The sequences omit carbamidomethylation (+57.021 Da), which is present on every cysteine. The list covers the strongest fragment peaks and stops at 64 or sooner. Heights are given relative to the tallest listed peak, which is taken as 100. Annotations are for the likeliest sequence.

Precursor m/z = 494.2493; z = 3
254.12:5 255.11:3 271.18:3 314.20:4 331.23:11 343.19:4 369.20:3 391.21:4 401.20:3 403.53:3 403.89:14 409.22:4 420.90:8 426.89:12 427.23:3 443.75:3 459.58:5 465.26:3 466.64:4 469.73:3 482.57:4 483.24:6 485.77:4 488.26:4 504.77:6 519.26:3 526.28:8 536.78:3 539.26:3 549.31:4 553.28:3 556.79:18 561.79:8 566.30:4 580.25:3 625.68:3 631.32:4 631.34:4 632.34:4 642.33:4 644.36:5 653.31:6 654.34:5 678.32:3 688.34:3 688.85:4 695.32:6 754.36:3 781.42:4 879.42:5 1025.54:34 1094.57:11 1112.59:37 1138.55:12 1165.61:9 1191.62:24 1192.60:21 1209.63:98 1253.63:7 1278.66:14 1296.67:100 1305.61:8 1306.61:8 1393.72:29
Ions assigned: 254.12 b3-H2O, 314.20 y2-NH3, 331.23 y2, 391.21 y6++, 469.73 b9++, 483.24 int. PFHT, 526.28 y4-NH3, 556.79 y9++, 644.36 y5, 688.85 y12-NH3++, 695.32 int. PFHTPD, 781.42 y6, 1025.54 y8, 1094.57 y9-H2O, 1191.62 y10-H2O, 1192.60 y10-NH3, 1209.63 y10, 1278.66 y11-H2O, 1296.67 y11, 1393.72 y12
Rank 1: SPSPSPFHTPDRR
Probability correct: 99%
Could also be: none in contention
Monoisotopic mass: 1479.7219 Da | Precursor mass error: +2.8 ppm | Explained intensity: 62% | Backbone bonds with an ion: 9 of 12 | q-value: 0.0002 | Precursor neutral mass: 1479.726 Da

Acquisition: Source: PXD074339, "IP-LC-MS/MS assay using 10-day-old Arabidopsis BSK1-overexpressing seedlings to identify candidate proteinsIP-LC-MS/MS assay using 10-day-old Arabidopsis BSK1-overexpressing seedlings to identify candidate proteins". Sample origin: Arabidopsis thaliana. The study seeks proteins that interact with the kinase BSK1 in Arabidopsis. Sample conditions: material: seedlings; time: 10 days; extract: anti-GFP immunoprecipitation. Protein digestion was performed with trypsin. The mass spectrometer used was timsTOF Pro, with CID as the fragmentation method.